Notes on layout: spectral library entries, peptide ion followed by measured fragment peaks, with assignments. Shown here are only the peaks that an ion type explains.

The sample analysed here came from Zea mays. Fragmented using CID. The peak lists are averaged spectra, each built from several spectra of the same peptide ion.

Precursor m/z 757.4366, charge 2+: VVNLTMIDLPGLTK
BEGIN PEAKS
(313.18,33) (b3)
(327.20,8) (internal VNL)
(329.18,12) (internal NLT)
(398.27,12) (a4)
(426.26,15) (b4)
(499.32,7) (a5)
(509.30,22) (b5-H2O)
(515.31,66) (y5)
(527.31,21) (b5)
(628.39,35) (y6)
(640.34,22) (b6-H2O)
(649.35,15) (y12-H2O++)
(649.86,16) (y12-H2O++ isotope)
(658.35,16) (b6)
(743.42,60) (y7)
(748.42,10) (precursor-H2O++)
(748.92,22) (precursor-NH3++)
(754.40,7) (b7-NH3)
(856.50,73) (y8)
(886.46,7) (b8)
(987.54,73) (y9)
(1088.58,100) (y10)
(1201.67,9) (y11)
(1315.71,22) (y12)
END PEAKS
ID confidence: 99%

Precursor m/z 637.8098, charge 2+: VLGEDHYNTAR
BEGIN PEAKS
(213.16,5) (b2)
(270.18,5) (b3)
(347.20,6) (y3)
(371.22,3) (a4)
(381.18,10) (y6++)
(399.22,5) (b4)
(438.69,11) (y7++)
(439.15,4) (internal GEDH)
(461.24,22) (y4)
(494.21,4) (y8-H2O++)
(503.21,10) (y8++)
(514.24,8) (b5)
(522.72,7) (y9-H2O++)
(531.73,87) (y9++)
(579.26,9) (y10-H2O++)
(588.27,100) (y10++)
(623.31,11) (a6)
(624.30,50) (y5)
(628.79,23) (precursor-H2O++)
(651.30,15) (b6)
(761.36,45) (y6)
(786.37,5) (a7)
(814.36,9) (b7)
(876.38,38) (y7)
(928.40,4) (b8)
(1005.42,13) (y8)
(1044.44,5) (y9-H2O)
(1045.42,9) (y9-NH3)
(1062.45,90) (y9)
(1100.49,4) (b10)
(1175.53,11) (y10)
END PEAKS
ID confidence: 99%